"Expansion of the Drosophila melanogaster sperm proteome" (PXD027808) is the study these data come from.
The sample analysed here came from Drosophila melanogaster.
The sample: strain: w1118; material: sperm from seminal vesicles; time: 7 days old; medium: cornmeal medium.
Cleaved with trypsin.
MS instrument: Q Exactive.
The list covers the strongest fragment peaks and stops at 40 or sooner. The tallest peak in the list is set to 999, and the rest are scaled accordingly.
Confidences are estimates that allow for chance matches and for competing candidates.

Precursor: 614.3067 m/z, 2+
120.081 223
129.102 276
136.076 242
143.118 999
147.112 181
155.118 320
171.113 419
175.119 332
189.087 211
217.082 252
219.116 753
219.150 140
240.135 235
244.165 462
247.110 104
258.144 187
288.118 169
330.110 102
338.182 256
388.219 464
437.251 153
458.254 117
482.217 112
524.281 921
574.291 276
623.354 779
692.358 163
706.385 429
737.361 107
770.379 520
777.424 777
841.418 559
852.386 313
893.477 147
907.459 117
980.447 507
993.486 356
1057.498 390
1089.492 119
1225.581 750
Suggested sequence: GLSEAM[Oxidation]VSVYR (99%)
Precursor error: +1.9 ppm
Bonds covered: 9 of 10
From protein: Dynein, axonemal, heavy chain 3, isoform D (Dnah3, Q9VZ77)
Species: Drosophila melanogaster
Matched peaks: a2 143.118; y4 524.281; y5 623.354; y7-CH4SO 777.424; y7 841.418; y6 770.379; y6-CH4SO 706.385; b2 171.113; y9 1057.498; y1 175.119; y2 338.182; internal-SE 217.082; imm. Y 136.076; b3-H2O 240.135; internal-SE-CO 189.087; b3 258.144; internal-SEA 288.118; y3 437.251
Probably mixed in: M[Oxidation]VQDYWGPSK, 2+, precursor 613.78. Ions: y1 147.112; b2 247.110; y4 388.219; y6 737.361; y7 852.386; y8 980.447